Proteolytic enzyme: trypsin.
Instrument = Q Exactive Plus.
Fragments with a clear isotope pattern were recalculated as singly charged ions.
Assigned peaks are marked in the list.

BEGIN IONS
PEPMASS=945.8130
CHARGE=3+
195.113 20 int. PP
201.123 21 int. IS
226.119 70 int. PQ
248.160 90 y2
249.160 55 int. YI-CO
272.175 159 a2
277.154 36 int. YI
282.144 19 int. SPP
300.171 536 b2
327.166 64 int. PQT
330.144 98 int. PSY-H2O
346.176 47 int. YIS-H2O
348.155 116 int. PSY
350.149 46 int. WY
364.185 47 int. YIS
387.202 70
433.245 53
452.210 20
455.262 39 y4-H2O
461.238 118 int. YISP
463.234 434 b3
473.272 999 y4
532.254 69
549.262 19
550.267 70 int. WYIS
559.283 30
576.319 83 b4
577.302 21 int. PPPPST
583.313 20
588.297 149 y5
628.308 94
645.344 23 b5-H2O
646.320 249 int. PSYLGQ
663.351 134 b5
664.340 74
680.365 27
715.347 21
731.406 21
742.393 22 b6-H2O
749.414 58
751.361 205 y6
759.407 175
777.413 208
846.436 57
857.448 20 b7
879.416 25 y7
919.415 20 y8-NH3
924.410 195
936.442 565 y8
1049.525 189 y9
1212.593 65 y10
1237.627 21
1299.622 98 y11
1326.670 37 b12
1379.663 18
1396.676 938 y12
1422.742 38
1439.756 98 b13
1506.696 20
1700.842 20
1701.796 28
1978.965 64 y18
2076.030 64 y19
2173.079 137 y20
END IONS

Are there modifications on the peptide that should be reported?
None.

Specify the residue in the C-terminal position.
Lysine, symbol K.

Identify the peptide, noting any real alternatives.
LWYISPPPPSTSLPSYLGQYDPQTK
How sure: near certain, 99%